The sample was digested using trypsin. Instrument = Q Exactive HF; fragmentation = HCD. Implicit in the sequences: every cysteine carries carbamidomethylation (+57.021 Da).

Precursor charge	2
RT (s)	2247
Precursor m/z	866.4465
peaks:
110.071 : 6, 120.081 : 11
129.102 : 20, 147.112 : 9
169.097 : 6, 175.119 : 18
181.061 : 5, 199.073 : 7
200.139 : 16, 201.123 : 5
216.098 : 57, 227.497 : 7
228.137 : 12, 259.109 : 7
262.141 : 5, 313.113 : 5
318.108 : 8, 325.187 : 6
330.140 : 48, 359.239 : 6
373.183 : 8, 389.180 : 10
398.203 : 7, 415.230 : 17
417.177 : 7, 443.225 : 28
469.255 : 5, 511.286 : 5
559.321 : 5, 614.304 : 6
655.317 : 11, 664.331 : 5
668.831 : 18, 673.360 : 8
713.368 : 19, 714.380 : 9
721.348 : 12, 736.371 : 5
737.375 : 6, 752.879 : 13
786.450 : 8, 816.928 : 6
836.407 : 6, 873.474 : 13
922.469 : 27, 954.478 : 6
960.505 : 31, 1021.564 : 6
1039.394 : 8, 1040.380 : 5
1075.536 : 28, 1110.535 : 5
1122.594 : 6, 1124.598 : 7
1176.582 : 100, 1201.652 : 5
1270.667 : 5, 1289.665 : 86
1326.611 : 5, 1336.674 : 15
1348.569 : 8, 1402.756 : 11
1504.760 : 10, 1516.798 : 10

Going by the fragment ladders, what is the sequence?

Charge 2+ and m/z 866.4465 put the neutral mass of the precursor at 1730.878 Da.

The y series goes from the C-terminus, and its starting value is water plus a proton (19.018):
y1 175.119: +156.101 = R
y3 359.239: +184.120 = a gap that may be A + L/I (this step gives no order)
y5 559.321: +200.082 = a gap that may be A + E (this step gives no order)
y6 673.360: +114.039 = N
y7 786.450: +113.090 = L/I
y8 873.474: +87.024 = S
y9 960.505: +87.031 = S
y10 1075.536: +115.031 = D
y11 1176.582: +101.046 = T
y12 1289.665: +113.083 = L/I
y13 1402.756: +113.091 = L/I
y14 1516.798: +114.042 = N
From the final y ion to the whole peptide (MH+): 215.09 = a gap that may be N + T, or Q + S (this step gives no order)

b ladder, read from the N-terminal end, beginning with a proton (1.007):
b2 216.098: +215.091 = a gap that may be N + T, or Q + S (this step gives no order)
b3 330.140: +114.042 = N
b4 443.225: +113.085 = L/I

So far the sequence reads [215.091 Da]NLLTDSSLN[200.082 Da][184.120 Da]R, with masses in place of the unread parts. L = Leu or Ile.

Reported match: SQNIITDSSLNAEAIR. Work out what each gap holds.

SQ accounts for the 215.091 gap (calc. 215.091).
AE accounts for the 200.082 gap (calc. 200.080).
AI accounts for the 184.120 gap (calc. 184.121).
Calculated mass 1730.880 Da; observed 1730.878 Da.

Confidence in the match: very strong
Ions assigned:
m/z 175.119: y1
m/z 199.073: b2-NH3
m/z 201.123: internal-SL
m/z 216.098: b2
m/z 313.113: b3-NH3
m/z 330.140: b3
m/z 359.239: y3
m/z 415.230: a4
m/z 443.225: b4
m/z 559.321: y5
m/z 673.360: y6
m/z 786.450: y7
m/z 873.474: y8
m/z 960.505: y9
m/z 1075.536: y10
m/z 1176.582: y11
m/z 1289.665: y12
m/z 1402.756: y13
m/z 1516.798: y14
Probable co-eluting peptide: YKGQHVPGSPFQFTVGPLGEGGAHK (3+, m/z 865.77): y1 147.112, b5 614.304, y7 655.317, b6 713.368, y10 922.469, b9 954.478, y12 1122.594